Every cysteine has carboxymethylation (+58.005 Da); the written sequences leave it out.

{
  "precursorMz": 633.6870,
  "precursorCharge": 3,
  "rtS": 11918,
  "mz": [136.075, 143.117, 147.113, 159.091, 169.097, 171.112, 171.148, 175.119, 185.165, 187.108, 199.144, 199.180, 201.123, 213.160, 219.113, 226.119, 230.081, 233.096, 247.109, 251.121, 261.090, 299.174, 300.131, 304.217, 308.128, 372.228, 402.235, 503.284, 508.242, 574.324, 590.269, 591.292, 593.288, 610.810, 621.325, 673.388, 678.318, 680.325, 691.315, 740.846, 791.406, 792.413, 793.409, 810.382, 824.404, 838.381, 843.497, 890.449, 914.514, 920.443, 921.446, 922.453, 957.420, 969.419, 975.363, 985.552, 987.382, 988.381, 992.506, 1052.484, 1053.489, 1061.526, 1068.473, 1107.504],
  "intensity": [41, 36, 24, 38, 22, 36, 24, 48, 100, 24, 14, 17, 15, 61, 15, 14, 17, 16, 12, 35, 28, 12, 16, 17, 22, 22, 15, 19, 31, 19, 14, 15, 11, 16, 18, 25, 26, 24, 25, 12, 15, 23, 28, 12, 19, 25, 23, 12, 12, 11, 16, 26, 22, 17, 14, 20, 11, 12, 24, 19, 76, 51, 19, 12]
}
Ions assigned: y1 at 147.113, y4 at 402.235, y5 at 503.284, y6 at 574.324, y7 at 673.388, y9 at 843.497, y10 at 914.514, y11 at 985.552, b2 at 171.112, a2 at 143.117
First choice: AVATGATTAAVAAGIVATGPTK
Probability correct: 90%
Mass error: -4.3 ppm; Protein's organism: Callithrix jacchus; Precursor neutral mass: 1898.039 Da; Peptide ends: one end was not made by the enzyme

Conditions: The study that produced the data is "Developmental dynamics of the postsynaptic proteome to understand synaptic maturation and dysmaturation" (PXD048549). Species in the dataset: Callithrix jacchus and Mus musculus. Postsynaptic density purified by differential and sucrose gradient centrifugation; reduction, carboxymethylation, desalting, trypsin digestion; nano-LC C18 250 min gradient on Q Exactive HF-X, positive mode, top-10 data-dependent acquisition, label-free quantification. Conditions of this sample: health: normal; time: adult; extract: postsynaptic density fraction. The peptides result from digestion with trypsin. Fragmentation was carried out by HCD, with Q Exactive HF-X as the instrument.